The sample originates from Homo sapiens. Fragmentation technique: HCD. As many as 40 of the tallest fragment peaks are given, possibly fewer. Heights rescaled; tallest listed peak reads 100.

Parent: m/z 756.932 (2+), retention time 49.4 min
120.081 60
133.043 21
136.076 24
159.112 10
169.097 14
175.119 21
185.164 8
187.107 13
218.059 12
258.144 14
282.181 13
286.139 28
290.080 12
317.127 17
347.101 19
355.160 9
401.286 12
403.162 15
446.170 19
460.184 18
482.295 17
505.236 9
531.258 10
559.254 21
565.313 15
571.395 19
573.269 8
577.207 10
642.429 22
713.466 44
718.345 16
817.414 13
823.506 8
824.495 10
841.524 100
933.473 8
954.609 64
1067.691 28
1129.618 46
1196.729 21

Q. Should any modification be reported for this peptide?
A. Affirmative: carbamidomethylation on C3.

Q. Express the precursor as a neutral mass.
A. 1511.849 Da, where the mass equals 2 times (m/z − 1.00728).

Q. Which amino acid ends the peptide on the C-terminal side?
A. Arginine, R.

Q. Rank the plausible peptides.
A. VGC(+57.02)ELIQAAGILLR
P(correct): 99%
Alternatives: none close

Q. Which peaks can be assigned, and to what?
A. 841.524 y_8 | 954.609 y_9 | 713.466 y_7 | 1067.691 y_10 | 642.429 y_6 | 133.043 imm. C(cam) | 1196.729 y_11 | 559.254 b_5 | 175.119 y_1 | 347.101 int GC(+57.02)E | 446.170 b_4 | 571.395 y_5 | 460.184 int GC(+57.02)EL | 317.127 b_3 | 403.162 int C(+57.02)EL | 218.059 int GC(+57.02) | 290.080 int C(+57.02)E | 401.286 y_3 | 824.495 y_8-NH3 | 531.258 a_5

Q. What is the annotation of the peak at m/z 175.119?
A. The ion observed at m/z 175.119 is y_1. It represents the last residue (R), charge 1+.

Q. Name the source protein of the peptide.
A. Cyclin-L2 (CCNL2, Q96S94), residues 80 to 93.

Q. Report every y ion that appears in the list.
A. y1, y3, y5, y6, y7, y8, y9, y10 and y11.

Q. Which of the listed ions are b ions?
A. b3, b4 and b5.